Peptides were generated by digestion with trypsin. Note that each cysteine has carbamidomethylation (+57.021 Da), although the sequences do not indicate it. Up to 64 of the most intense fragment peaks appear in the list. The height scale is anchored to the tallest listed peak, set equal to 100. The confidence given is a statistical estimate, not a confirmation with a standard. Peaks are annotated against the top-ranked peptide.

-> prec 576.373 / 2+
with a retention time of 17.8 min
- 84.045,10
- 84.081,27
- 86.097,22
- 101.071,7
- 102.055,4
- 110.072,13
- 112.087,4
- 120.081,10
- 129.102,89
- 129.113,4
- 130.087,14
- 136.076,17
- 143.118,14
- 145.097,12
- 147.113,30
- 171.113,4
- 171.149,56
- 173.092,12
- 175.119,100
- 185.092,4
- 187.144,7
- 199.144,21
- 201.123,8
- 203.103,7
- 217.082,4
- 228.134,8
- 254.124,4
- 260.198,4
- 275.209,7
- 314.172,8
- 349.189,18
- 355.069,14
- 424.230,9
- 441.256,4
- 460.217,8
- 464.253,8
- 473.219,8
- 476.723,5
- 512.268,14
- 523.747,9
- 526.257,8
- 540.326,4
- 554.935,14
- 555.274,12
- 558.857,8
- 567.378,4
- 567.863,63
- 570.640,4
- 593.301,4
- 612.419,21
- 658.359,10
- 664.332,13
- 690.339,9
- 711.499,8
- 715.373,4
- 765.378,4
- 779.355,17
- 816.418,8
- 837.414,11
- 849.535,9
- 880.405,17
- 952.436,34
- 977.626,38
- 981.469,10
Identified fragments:
ion	m/z
y1 +R	175.119
y5	612.419
b2 +AV	171.113
b4 +NR	441.256
b5 +V	540.326
b8 +PVL	849.535
b9 +K	977.626
b4-NH3	424.230
a2	143.118
precursor-NH3^2+	567.863
imm. K-NH3	84.081
imm. L/I	86.097
imm. R-NH3	112.087
imm. R	129.113
Possible identities: {"AVNRVPVLKR": "fairly confident, 95%"}
PTMs: none; Molecular formula: C51H94N18O12; Theoretical neutral mass: 1150.7299 Da; Share of listed intensity explained: 34%; Backbone bonds with an ion: 5 of 9; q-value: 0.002; Measured neutral mass: 1150.731 Da